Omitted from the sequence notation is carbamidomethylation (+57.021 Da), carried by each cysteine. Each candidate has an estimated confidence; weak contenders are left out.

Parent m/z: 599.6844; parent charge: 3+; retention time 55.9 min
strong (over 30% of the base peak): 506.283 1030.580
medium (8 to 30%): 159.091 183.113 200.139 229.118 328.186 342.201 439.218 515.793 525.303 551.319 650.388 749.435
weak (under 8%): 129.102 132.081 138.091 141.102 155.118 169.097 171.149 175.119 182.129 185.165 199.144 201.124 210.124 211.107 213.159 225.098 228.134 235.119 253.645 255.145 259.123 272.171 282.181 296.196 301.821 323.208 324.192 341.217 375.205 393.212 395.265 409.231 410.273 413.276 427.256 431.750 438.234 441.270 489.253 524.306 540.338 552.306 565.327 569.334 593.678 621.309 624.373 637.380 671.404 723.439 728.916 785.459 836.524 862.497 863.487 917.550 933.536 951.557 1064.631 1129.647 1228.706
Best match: QVLDLVVPALKDPHPR - 99%
Modified residues: none; Molecular formula: C82H137N23O22; Theoretical neutral mass: 1796.0309 Da; Share of listed intensity explained: 80%; Bond coverage: 13 of 15; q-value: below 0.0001; From protein: Importin N-terminal domain-containing protein (SMACR_03526, A0A8S9A677); Residues: 412-427; Neutral mass: 1796.031 Da; Stretches of unproven order: Q1-V2, P8-A9
Interpreted peaks:
- y(1), 175.119
- y(2), 272.171
- y(3), 409.231
- y(4), 506.283
- y(4)++, 253.645
- y(5), 621.309
- y(6)++, 375.205
- y(7), 862.497
- y(7)++, 431.750
- y(9), 1030.580
- y(9)++, 515.793
- y(10), 1129.647
- y(10)++, 565.327
- y(11), 1228.706
- y(12)++, 671.404
- y(13)++, 728.916
- y(14)++, 785.459
- b(2), 228.134
- b(3), 341.217
- b(5), 569.334
- y(2)-NH3, 255.145
- y(4)-NH3, 489.253
- b(2)-H2O, 210.124
- b(2)-NH3, 211.107
- b(3)-H2O, 323.208
- b(3)-NH3, 324.192
- b(4)-H2O, 438.234
- b(4)-NH3, 439.218
- b(5)-H2O, 551.319
- b(5)-NH3, 552.306
- b(6)-H2O, 650.388
- b(9)-H2O, 917.550
- b(12)-H2O++, 637.380
- a(2), 200.139
- precursor-H2O+++, 593.678
- int(PA-CO), 141.102
- int(PA), 169.097
- int(VV-CO), 171.149
- int(VL-CO), 185.165
- int(VV), 199.144
- int(LD-CO), 201.124
- int(VL), 213.159
- int(LD), 229.118
- int(PH), 235.119
- int(PAL), 282.181
- int(VVP), 296.196
- int(VLD), 328.186
- int(LDL), 342.201
- int(PALK), 410.273
- int(DLVV), 427.256
- int(VLDL), 441.270
- int(PALKD), 525.303

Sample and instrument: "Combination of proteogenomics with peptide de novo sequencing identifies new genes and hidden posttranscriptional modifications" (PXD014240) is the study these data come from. Sampled organism(s): Sordaria macrospora. Recorded for this sample: strain: R19027 (wild type); genotype: wild type; genome: PRJNA391581; material: mycelium; time: 7 days; medium: BMM liquid medium; method: trypsin digestion, pH 8. The proteins had been digested by trypsin.